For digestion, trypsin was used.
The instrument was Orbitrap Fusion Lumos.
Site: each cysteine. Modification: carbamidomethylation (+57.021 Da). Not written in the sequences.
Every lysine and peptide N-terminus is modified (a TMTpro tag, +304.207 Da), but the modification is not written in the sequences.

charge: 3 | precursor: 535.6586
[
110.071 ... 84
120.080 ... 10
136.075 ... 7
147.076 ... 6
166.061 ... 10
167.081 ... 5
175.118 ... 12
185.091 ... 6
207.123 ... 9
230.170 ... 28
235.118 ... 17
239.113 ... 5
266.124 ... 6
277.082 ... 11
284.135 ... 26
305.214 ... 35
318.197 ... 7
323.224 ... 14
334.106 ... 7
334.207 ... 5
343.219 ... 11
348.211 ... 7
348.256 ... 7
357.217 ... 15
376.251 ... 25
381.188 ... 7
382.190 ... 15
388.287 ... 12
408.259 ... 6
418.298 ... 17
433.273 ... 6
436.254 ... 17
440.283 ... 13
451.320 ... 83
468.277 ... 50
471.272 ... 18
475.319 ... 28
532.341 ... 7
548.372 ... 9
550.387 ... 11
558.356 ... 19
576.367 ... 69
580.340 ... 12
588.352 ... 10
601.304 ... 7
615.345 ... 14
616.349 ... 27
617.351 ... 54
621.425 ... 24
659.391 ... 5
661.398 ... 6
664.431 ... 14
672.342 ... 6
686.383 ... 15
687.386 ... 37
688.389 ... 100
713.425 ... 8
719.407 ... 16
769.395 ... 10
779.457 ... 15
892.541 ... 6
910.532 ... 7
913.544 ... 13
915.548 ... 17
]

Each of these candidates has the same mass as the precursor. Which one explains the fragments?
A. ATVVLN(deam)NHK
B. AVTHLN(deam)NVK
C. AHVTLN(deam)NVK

Candidate B. Tally of matched b and y ions: 3 for A, 11 for B and 9 for C.

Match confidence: very high
Assigned peaks: 451.320 (y1), 550.387 (y2), 664.431 (y3), 779.457 (y4), 892.541 (y5), 376.251 (b1), 475.319 (b2), 576.367 (b3), 713.425 (b4), 357.217 (b4(2+)), 471.272 (b6(2+)), 558.356 (b3-H2O), 348.211 (b4-H2O(2+)), 348.256 (a1), 548.372 (a3), 110.071 (imm(H)), 305.214 (intact tag)